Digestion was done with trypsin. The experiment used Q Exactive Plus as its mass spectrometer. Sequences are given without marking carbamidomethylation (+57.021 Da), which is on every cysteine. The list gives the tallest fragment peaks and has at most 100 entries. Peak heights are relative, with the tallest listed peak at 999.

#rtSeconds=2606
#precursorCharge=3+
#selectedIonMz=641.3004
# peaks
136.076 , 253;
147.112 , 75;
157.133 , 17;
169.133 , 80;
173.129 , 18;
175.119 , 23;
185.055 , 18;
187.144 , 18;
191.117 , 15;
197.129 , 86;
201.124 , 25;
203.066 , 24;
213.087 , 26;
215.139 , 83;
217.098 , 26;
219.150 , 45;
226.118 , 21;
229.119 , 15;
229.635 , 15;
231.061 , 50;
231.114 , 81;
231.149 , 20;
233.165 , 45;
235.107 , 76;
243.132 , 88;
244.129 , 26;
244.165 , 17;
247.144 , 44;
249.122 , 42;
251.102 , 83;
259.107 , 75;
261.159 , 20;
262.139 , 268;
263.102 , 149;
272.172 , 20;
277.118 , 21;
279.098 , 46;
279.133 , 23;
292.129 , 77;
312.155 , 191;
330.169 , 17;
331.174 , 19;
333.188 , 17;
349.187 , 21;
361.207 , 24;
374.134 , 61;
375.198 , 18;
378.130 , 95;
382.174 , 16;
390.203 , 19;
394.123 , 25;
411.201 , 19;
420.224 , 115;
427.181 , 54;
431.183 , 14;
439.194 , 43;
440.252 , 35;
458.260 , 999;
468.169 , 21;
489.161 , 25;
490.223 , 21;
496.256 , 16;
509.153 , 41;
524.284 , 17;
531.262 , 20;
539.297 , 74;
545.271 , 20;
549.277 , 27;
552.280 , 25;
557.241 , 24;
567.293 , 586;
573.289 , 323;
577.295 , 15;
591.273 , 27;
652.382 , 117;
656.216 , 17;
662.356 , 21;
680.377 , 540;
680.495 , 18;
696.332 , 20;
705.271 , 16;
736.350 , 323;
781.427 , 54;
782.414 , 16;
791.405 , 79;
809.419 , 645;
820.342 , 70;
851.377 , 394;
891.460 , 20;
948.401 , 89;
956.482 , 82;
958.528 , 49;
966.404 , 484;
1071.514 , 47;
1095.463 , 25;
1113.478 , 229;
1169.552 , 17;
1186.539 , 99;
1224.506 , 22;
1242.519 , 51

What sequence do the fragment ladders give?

Taking the precursor at m/z 641.3004 with its charge of 3+, we get a neutral mass of 1920.879 Da.

y ions: C-terminus first, starting mass water plus a proton (19.018):
y1 147.112: +128.094 = K
y2 262.139: +115.027 = D
y3 361.207: +99.068 = V
y4 458.260: +97.053 = P
y5 573.289: +115.029 = D
y6 736.350: +163.061 = Y
y7 851.377: +115.027 = D
y8 966.404: +115.027 = D
y9 1113.478: +147.074 = F
y10 1242.519: +129.041 = E
Whole peptide (MH+) minus the last y ion: 679.37 = an unresolved gap

Stepping through the b ions from the N-terminus, beginning from a proton (1.007):
b ion 349.187: +348.180 = an unresolved gap
b ion 420.224: +71.037 = A
b ion 567.293: +147.069 = F
b ion 680.377: +113.084 = L/I
b ion 809.419: +129.042 = E
b ion 956.482: +147.063 = F
b ion 1071.514: +115.032 = D
b ion 1186.539: +115.025 = D

Result: <gap 348.180>AFLEFDDYDPVDK, incomplete where a mass is shown. L is written for L/I.

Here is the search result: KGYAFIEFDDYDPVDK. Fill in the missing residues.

348.180 Da is KGY, whose residues add up to 348.180.
The peptide's calculated mass is 1920.878 Da.

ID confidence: near certain, 99%
Peak labels: immonium Y at 136.076, y1 at 147.112, internal-PV-CO at 169.133, internal-PV at 197.129, internal-DD-CO at 203.066, internal-DP at 213.087, internal-IE-CO at 215.139, y4(2+) at 229.635, internal-DD at 231.061, internal-FI-CO at 233.165, internal-YA at 235.107, internal-IE at 243.132, y2-H2O at 244.129, internal-EF-CO at 249.122, internal-DY-CO at 251.102, internal-EF-H2O at 259.107, internal-FI at 261.159, y2 at 262.139, internal-FD at 263.102, internal-EF at 277.118, internal-DY at 279.098, internal-GYA at 292.129, internal-DPV at 312.155, b3-H2O at 331.174, b3 at 349.187, y3 at 361.207, internal-FDD at 378.130, internal-YAF at 382.174, internal-FIE at 390.203, internal-DDY at 394.123, b4 at 420.224, internal-DPVD at 427.181, internal-GYAF at 439.194, y4-H2O at 440.252, y4 at 458.260, internal-DDYD at 509.153, a5 at 539.297, b5-H2O at 549.277, y9(2+) at 557.241, b5 at 567.293, y5 at 573.289, a6 at 652.382, b6 at 680.377, y6 at 736.350, a7 at 781.427, b7-H2O at 791.405, b7 at 809.419, y7 at 851.377, y8-H2O at 948.401, b8 at 956.482, y8 at 966.404, b9 at 1071.514, y9-H2O at 1095.463, y9 at 1113.478, b10 at 1186.539, y10-H2O at 1224.506, y10 at 1242.519
Another precursor seems to contribute: VFEVSLADLQNDTDAER (3+), giving y1 at 175.119, b2 at 247.144, y3 at 375.198, y4 at 490.223, y5 at 591.273, y7 at 820.342